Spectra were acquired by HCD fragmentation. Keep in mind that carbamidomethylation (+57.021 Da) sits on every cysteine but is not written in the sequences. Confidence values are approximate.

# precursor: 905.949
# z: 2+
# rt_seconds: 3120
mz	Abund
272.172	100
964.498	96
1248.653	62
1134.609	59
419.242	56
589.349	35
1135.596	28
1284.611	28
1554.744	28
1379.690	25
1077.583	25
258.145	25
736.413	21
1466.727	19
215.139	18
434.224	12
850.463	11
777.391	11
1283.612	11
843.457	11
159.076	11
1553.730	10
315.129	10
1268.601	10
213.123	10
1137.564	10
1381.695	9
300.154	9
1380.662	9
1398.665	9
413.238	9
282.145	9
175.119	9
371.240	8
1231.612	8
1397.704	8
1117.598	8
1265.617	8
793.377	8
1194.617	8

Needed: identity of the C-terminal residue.
Arginine, symbol R.

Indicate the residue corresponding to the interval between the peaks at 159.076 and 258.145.
The residue matching the gap of 99.069 is valine (V), residue mass 99.068.

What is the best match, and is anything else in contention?
SAVSSMNGINNFGLFPR
Confidence: 0.99

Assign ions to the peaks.
y1 175.119
y2 272.172
y3 419.242
y5 589.349
y6 736.413
y7 850.463
y8 964.498
y9 1077.583
y10 1134.609
y11 1248.653
y12 1379.690
y13 1466.727
y14 1553.730
y14++ 777.391
b2 159.076
b3 258.145
y10-NH3 1117.598
y11-NH3 1231.612

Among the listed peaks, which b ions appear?
b2 and b3.

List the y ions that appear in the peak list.
y1, y2, y3, y5, y6, y7, y8, y9, y10, y11, y12, y13 and y14.

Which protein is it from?
PR domain zinc finger protein 1 (PRDM1, O75626), residues 426 to 442.

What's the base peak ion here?
The m/z 272.172 peak is y2, meaning the last 2 residues (PR), charge 1+.